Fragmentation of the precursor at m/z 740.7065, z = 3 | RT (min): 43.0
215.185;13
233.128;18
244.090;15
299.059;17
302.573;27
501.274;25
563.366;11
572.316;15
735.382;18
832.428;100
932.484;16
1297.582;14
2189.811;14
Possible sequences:
#1 KTQQLDAFAADQAPYAPASAR 0.90
Modifications: none
Error: +0.3 ppm
Bonds covered: 5 of 20
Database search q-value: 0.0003
Protein match: Protein kinase domain-containing protein (ASPBRDRAFT_124368, A0A1L9UMA7)
Taxon: Aspergillus brasiliensis
Observed mass: 2219.098 Da
Residues the ladder does not order: K1-F8, A9-A13, P17-R21
Ion assignments: y5 (501.274) | y6 (572.316) | y7 (735.382) | y8 (832.428) | b8 (932.484)

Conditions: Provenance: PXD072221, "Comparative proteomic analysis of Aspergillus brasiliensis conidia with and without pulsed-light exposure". The biological material was derived from Aspergillus brasiliensis CBS 101740. Conditions of this sample: strain: CBS 101740; material: conidia; treatment: untreated control; dose: 0 J/cm2. The peptides come from proteins digested with trypsin. Which instrument? Q Exactive HF.